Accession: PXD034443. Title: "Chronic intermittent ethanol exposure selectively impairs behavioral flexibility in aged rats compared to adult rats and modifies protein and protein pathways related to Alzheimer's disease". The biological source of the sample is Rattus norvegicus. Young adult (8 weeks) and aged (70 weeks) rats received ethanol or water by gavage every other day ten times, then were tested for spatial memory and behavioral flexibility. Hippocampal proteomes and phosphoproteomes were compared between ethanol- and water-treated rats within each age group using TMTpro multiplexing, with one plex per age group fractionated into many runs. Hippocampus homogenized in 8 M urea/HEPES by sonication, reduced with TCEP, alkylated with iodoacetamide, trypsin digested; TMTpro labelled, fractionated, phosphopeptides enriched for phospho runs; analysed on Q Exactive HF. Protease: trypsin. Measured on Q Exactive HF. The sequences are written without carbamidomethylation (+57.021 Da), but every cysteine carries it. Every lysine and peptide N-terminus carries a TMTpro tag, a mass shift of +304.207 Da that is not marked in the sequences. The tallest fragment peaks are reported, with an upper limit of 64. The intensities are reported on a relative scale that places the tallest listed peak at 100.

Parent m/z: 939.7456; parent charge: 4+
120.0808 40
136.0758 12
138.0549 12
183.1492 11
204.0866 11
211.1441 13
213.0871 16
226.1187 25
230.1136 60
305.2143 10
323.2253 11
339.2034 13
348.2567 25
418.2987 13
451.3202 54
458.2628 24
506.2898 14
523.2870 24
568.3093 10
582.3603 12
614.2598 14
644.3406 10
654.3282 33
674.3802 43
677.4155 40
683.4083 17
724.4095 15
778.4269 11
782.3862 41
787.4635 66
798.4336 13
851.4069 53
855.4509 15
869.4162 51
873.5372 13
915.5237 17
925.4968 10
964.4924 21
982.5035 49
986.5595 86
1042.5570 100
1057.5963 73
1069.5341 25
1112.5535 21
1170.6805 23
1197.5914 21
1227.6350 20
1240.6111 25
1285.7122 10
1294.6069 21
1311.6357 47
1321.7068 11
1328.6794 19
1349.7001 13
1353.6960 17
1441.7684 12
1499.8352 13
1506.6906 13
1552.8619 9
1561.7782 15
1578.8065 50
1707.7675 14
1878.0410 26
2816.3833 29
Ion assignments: y1 451.3202; y2 582.3603; y3 683.4083; y4 798.4336; y6 1042.5570; y8 1227.6350; y9 1328.6794; y10 1441.7684; b2 506.2898; b4 674.3802; b5 787.4635; b6 915.5237; b7 986.5595; b8 1057.5963; b9 1170.6805; b10 1285.7122; b12 1499.8352; b13-H2O 1552.8619; int(QP) 226.1187; int(TAG) 230.1136; F immonium 120.0808; intact tag 305.2143
Putative peptide: SNPAIQAAIDLTAGAAGGTACVLTGQPFDTMK
ID confidence: 99%
Mods: only the fixed ones
Mass error: +0.4 ppm
Intensity explained: 45%
Backbone bonds with an ion: 17 of 31
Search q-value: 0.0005
From protein: Mitochondrial ornithine transporter 1 (Slc25a15, A0A0G2K309)